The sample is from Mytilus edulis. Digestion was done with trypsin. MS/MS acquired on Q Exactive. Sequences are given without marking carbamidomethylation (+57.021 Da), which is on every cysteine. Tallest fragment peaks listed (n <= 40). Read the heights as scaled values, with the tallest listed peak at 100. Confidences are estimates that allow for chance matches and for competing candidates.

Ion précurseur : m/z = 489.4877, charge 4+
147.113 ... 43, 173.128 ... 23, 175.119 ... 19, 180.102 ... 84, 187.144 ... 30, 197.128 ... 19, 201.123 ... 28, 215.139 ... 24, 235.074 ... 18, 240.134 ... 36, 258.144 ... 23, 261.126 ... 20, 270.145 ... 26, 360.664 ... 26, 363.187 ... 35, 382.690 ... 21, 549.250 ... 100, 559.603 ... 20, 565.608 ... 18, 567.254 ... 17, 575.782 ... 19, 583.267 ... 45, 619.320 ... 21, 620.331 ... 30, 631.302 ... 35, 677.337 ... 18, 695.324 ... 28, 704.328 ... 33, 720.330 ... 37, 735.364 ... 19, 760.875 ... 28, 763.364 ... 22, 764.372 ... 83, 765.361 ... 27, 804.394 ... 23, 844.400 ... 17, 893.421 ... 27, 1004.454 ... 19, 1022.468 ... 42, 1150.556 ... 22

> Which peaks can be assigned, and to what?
{"y1 +K": 147.113, "y3 +SE": 363.187, "y5 +GE": 549.250, "y7 +SK": 764.372, "y7 2+": 382.690, "y8 +E": 893.421, "y9 +E": 1022.468, "y10 +K": 1150.556, "y10 2+": 575.782, "y12 2+ +EQ": 704.328, "y13 2+ +L": 760.875, "y14 2+ +S": 804.394, "y15 3+ +S": 565.608, "b2 +IM[Oxidation]": 261.126, "y2-H2O": 258.144, "y9-H2O": 1004.454, "y11-NH3 2+": 631.302, "b2-CH4SO": 197.128, "b12-NH3 2+": 695.324, "internal-SL-CO": 173.128, "internal-SL": 201.123, "internal-M[Oxidation]S": 235.074}

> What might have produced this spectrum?
IM[Oxidation]SSLEQKEESKGESEK
Chance of being right: 99%
Close rivals: none

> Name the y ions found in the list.
y1, y3, y5, y7, y8, y9, y10, y12, y13, y14 and y15.

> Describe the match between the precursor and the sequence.
Referenced to the computed m/z of 489.4873, the error is +0.8 ppm.